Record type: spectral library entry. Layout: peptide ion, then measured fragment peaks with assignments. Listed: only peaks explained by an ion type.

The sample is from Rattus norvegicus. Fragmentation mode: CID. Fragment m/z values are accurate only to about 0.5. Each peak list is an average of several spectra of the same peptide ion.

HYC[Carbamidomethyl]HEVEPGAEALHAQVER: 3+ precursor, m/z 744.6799
370.20 <16> y6++
478.10 <22> b7++
590.70 <24> b10++ or y11++
602.30 <57> y5
603.40 <17> y5 M+1
639.50 <100> y12++
655.40 <26> b11++
690.70 <44> b12++
699.30 <48> y18+++
816.20 <33> b14++
826.20 <17> b6
851.60 <23> b15++
886.60 <49> y16++
923.50 <16> y8
955.30 <73> b7
956.40 <34> b7 M+1
966.70 <78> y17++
1029.40 <26> b18++
1277.60 <25> y12
1278.60 <18> y12 M+1
How sure: 99%